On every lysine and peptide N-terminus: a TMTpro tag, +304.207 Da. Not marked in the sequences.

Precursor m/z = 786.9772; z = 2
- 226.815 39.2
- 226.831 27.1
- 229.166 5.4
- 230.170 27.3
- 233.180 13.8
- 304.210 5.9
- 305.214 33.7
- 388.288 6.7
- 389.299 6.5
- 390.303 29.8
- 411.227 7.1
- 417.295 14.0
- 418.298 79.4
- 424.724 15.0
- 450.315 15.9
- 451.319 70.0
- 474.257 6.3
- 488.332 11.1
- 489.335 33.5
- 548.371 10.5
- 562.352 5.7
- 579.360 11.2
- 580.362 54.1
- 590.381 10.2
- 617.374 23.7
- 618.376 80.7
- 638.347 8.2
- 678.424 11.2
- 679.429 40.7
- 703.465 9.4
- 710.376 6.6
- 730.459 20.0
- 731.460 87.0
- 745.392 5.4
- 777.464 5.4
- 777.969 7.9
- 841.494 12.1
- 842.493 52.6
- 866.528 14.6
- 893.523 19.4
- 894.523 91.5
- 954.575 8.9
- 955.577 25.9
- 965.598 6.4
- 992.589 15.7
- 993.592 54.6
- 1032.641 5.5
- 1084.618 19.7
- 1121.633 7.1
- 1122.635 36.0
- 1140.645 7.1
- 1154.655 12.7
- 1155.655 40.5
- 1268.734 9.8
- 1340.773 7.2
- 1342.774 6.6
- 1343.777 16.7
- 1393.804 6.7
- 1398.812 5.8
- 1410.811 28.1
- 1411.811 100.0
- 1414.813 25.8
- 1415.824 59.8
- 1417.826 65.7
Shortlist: {"LAELYVEK": 0.99}
Mass error: -1.4 ppm | Backbone bonds with an ion: 7 of 7 | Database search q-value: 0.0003 | Observed mass: 1571.940 Da
What each peak is: 451.319 = y1 +K | 580.362 = y2 +E | 679.429 = y3 +V | 842.493 = y4 +Y | 955.577 = y5 +L | 1084.618 = y6 +E | 1155.655 = y7 +A | 418.298 = b1 +L | 489.335 = b2 +A | 618.376 = b3 +E | 731.460 = b4 +L | 894.523 = b5 +Y | 993.592 = b6 +V | 1122.635 = b7 +E | 562.352 = y2-H2O | 390.303 = a1 | 590.381 = a3 | 703.465 = a4 | 866.528 = a5 | 965.598 = a6 | 777.969 = parent-H2O(2+) | 305.214 = cleaved tag

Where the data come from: The sample material stems from Bdellovibrio bacteriovorus HD100. Sample conditions: strain: HD100 and K-12 MG1655; material: cell pellet; genotype: wild type; medium: Ca/HEPES buffer. Digestion: trypsin. Instrument | Orbitrap Fusion Lumos.